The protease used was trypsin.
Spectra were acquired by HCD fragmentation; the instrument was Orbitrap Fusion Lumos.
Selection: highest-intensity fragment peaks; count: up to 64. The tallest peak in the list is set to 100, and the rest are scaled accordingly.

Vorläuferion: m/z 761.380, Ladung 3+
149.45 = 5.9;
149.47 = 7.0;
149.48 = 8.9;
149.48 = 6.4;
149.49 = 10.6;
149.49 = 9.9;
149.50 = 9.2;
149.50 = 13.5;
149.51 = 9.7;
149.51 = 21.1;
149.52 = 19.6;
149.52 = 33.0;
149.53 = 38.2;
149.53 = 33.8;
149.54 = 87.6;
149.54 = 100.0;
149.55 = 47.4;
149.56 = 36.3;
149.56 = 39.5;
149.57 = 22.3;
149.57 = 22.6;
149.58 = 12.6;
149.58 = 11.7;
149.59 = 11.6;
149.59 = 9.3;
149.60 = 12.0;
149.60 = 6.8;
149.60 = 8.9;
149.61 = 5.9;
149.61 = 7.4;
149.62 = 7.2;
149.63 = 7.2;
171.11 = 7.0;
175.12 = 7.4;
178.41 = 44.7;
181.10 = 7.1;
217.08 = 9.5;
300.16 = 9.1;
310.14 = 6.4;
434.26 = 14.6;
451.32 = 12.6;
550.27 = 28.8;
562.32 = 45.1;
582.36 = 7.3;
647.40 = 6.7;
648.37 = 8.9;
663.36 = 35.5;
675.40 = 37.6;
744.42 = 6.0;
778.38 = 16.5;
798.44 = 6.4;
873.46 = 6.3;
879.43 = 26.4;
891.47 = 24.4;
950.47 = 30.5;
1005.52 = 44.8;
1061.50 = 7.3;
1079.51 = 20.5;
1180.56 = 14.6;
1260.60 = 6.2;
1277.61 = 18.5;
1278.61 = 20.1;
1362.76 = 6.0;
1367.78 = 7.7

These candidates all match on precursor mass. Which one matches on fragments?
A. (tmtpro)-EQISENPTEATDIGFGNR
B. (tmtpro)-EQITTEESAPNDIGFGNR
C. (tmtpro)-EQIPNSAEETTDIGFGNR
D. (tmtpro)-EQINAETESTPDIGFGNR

A.

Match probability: 99%
Marked peaks:
562.32	b2
1005.52	b6
675.40	b3
663.36	y6
950.47	y9
550.27	y5
879.43	y8
891.47	b5
1079.51	y10
1278.61	y12 isotope
1277.61	y12
778.38	y7
434.26	b1
1180.56	y11
175.12	y1
1061.50	y10-H2O
647.40	a3
873.46	b5-H2O
744.42	b4-H2O